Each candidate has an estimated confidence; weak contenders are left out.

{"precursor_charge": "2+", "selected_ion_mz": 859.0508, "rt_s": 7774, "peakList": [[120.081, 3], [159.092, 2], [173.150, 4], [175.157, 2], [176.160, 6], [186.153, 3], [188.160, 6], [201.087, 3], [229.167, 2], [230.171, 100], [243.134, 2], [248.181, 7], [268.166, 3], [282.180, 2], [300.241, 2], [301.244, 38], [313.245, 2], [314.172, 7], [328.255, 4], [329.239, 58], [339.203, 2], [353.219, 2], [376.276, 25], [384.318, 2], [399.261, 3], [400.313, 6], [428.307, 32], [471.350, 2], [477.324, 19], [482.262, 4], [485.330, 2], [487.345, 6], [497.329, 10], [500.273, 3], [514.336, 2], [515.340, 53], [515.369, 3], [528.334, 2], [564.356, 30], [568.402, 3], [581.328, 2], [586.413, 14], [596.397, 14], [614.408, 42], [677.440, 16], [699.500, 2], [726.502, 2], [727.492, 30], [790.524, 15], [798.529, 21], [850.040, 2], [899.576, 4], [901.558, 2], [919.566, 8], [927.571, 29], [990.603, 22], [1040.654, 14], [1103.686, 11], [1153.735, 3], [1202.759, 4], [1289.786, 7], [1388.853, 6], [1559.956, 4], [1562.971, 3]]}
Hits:
#1 (tmt)-VVSVIAELLSTK(tmt) [secure]
Modifications: a TMT 6/10/11-plex tag on the N-terminus and a TMT 6/10/11-plex tag on K12; Explained intensity: 89%; Bonds covered: 11 of 11; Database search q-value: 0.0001; Source protein: Unconventional myosin-Id (Myo1d, Q5SYD0); Measured neutral mass: 1716.087 Da; Order not shown by the fragments: none
Ions assigned:
* 201.087 = internal-AE
* 230.171 = tag ion
* 243.134 = internal-EL
* 301.244 = a1
* 314.172 = internal-IAE
* 329.239 = b1
* 376.276 = y1
* 399.261 = internal-VSVI
* 400.313 = a2
* 428.307 = b2
* 477.324 = y2
* 487.345 = a3
* 497.329 = b3-18
* 515.340 = b3
* 564.356 = y3
* 586.413 = a4
* 596.397 = b4-18
* 614.408 = b4
* 677.440 = y4
* 699.500 = a5
* 727.492 = b5
* 790.524 = y5
* 798.529 = b6
* 850.040 = precursor-18^2+
* 899.576 = a7
* 901.558 = y6-18
* 919.566 = y6
* 927.571 = b7
* 990.603 = y7
* 1040.654 = b8
* 1103.686 = y8
* 1153.735 = b9
* 1202.759 = y9
* 1289.786 = y10
* 1388.853 = y11

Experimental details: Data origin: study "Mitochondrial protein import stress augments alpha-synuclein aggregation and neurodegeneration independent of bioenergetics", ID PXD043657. Source species: Mus musculus. Conditions of this sample: material: spinal cord, Triton X-100 insoluble fraction; extract: 0.5% Triton X-100 insoluble fraction. The protease here was trypsin. Measurements were performed with Orbitrap Fusion Lumos as the instrument.